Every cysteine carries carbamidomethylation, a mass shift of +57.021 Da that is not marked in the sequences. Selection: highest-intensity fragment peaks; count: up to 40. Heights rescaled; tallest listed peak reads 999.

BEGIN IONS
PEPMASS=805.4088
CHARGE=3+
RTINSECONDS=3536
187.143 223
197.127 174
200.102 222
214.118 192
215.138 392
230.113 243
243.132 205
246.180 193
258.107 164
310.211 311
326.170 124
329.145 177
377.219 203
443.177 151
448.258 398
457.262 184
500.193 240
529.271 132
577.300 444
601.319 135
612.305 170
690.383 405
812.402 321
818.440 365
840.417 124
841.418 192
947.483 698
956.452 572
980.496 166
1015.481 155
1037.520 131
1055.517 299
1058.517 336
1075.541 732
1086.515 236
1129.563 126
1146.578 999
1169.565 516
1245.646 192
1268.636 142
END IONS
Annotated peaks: 246.180 [y2] | 377.219 [y3] | 448.258 [y4] | 577.300 [y5] | 690.383 [y6] | 818.440 [y7] | 947.483 [y8] | 1075.541 [y9] | 1146.578 [y10] | 1245.646 [y11] | 215.138 [b2] | 457.262 [b4] | 956.452 [b9] | 1055.517 [b10] | 1169.565 [b11] | 1268.636 [b12] | 1058.517 [y9-NH3] | 529.271 [y9-H2O++] | 197.127 [b2-H2O] | 310.211 [b3-H2O] | 1037.520 [b10-H2O] | 187.143 [a2] | 200.102 [int(AQ)] | 214.118 [int(VN)] | 230.113 [int(QE-CO)] | 243.132 [int(LE)] | 258.107 [int(QE)] | 329.145 [int(DVN)] | 443.177 [int(PTED)]
First choice: ITLEGPTEDVNVAQEQIEAMVK
Probability: 99%
Could also be: none in contention
PTMs: none
Calculated monoisotopic mass: 2413.2047 Da
Backbone bonds with an ion: 14 of 21
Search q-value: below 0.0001
Protein: Vigilin (HDLBP, A0A8P0TEX9)
Position in protein: 748-769
Taxon: Canis lupus
Stretches of unproven order: I1-T2, L3-E4, G5-D9, V21-K22

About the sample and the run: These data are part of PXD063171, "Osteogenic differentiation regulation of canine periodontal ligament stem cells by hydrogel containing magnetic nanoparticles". Species of origin: Canis lupus lupus. Conditions of this sample: material: periodontal ligament stem cells. For digestion, trypsin was used. MS used: Q Exactive.